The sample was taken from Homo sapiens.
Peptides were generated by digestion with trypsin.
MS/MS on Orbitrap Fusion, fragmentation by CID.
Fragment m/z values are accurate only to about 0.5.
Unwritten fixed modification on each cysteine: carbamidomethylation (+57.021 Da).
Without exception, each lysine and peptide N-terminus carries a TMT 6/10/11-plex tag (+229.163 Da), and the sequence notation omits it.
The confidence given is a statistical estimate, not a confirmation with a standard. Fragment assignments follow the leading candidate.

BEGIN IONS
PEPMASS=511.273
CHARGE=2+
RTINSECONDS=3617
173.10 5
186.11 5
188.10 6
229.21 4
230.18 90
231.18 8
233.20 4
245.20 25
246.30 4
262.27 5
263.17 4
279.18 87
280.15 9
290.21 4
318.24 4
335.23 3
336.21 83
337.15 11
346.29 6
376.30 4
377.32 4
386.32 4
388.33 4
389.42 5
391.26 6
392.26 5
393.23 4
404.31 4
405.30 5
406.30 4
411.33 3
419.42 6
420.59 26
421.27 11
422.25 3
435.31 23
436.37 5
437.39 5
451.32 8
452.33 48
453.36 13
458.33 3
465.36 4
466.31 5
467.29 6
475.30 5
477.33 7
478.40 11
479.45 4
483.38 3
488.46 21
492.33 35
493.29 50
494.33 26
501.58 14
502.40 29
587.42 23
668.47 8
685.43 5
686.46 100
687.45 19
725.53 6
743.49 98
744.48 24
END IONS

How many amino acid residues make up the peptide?
It contains 7 residues.

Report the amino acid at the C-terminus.
Tyrosine, symbol Y.

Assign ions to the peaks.
y2 +PY (279.18), y3 +G (336.21), y4 +V (435.31), b2 +VE (458.33), b3 +E (587.42), b4 +V (686.46), b5 +G (743.49), y3-H2O (318.24), b4-H2O (668.47), b5-H2O (725.53), precursor-H2O++ (502.40), y4 13C (436.37), b4 13C (687.45), b5 13C (744.48)

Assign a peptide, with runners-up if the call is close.
  VEEVGPY 85%

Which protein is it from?
Lysosome membrane protein 2 (SCARB2, Q14108), residues 83 to 89.

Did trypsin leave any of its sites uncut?
No missed sites.

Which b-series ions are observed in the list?
b2, b3, b4 and b5.

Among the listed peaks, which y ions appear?
y2, y3 and y4.